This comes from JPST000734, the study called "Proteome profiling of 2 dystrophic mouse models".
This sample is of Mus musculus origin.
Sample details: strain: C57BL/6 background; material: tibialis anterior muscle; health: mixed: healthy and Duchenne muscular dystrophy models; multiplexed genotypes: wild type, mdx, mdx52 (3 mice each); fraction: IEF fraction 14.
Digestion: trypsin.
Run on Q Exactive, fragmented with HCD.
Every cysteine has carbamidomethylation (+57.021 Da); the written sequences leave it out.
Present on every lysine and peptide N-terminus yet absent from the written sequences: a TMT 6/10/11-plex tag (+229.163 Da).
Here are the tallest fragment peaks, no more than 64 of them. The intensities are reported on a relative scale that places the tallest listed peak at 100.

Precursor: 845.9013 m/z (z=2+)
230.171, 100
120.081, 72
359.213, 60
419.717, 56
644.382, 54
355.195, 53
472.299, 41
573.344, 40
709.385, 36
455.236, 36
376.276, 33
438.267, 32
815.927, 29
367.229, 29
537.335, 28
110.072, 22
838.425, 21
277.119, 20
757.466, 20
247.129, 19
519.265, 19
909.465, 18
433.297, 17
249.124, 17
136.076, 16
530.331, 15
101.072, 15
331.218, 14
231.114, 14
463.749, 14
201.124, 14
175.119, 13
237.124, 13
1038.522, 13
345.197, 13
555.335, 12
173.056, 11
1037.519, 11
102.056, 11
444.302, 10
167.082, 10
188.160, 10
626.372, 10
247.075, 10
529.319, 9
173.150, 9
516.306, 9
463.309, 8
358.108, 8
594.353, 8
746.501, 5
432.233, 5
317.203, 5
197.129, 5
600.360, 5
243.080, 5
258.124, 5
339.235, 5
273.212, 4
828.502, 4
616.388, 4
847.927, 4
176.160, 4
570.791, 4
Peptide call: HAVGDEAQFEMDI
Assignment confidence: 99%
Calculated mass: 1689.7871 Da
Precursor error: +0.5 ppm
Intensity explained: 44%
Bonds covered: 9 of 12
Species: Mus musculus
Neutral mass: 1689.788 Da
Fragment annotation: 230.171 cleaved tag, 120.081 immonium F, 419.717 b6 2+, 709.385 b5, 455.236 b7 2+, 438.267 b2, 367.229 b1, 537.335 b3, 110.072 immonium H, 838.425 b6, 247.129 y2, 519.265 b8 2+, 909.465 b7, 101.072 immonium Q, 1038.522 b8 isotope, 1037.519 b8, 102.056 immonium E, 594.353 b4, 339.235 a1